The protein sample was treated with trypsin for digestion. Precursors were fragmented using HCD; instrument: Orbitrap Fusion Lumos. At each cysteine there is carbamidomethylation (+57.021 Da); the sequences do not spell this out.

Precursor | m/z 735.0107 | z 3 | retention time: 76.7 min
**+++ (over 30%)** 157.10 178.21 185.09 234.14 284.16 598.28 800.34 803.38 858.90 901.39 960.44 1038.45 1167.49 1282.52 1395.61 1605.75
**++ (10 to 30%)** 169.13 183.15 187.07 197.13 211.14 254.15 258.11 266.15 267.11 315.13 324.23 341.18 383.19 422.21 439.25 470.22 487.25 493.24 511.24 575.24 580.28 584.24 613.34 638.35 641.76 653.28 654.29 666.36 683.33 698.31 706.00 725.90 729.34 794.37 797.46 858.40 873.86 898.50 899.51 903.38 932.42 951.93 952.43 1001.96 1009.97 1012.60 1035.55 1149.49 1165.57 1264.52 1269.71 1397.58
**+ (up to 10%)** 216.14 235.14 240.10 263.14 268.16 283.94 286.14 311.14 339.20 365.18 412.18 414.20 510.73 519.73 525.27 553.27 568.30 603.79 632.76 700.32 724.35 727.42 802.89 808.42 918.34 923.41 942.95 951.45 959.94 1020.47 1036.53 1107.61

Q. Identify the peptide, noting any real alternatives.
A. SPVGEQPILN[Deamidated]EHTFCAGMSK
ID confidence: confident
Next best: none found

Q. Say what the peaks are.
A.
157.10,a2
169.13,int PV-CO
183.15,int PI-CO
185.09,b2
187.07,int GE
197.13,int PV
211.14,int PI
216.14,y2-H2O
234.14,y2
240.10,int EQ-H2O
254.15,int PVG
258.11,int EQ
266.15,b3-H2O
267.11,int EH
284.16,b3
286.14,int VGE
315.13,int GEQ
324.23,int PIL
339.20,int QPI
341.18,b4
365.18,y3
383.19,int PVGE
412.18,int GEQP
414.20,int VGEQ
422.21,y4
439.25,int PILN[Deamidated]
470.22,b5
493.24,y5
510.73,y9-H2O^2+
519.73,y9^2+
568.30,int PILN[Deamidated]E
575.24,y10-H2O^2+
580.28,b6-H2O
584.24,y10^2+
598.28,b6
632.76,y11-H2O^2+
641.76,y11^2+
653.28,y6
698.31,y12^2+
706.00,y19^3+
729.34,p-NH3^3+
794.37,y14-H2O^2+
800.34,y7
803.38,y14^2+
808.42,b8
858.40,y15-H2O^2+
858.90,y15-NH3^2+
901.39,y8
923.41,y16-NH3^2+
951.93,y17-NH3^2+
952.43,y17-NH3^2+ isotope
960.44,y17^2+
1009.97,y18^2+
1036.53,b10
1038.45,y9
1149.49,y10-H2O
1165.57,b11
1167.49,y10
1264.52,y11-H2O
1282.52,y11
1395.61,y12
1605.75,y14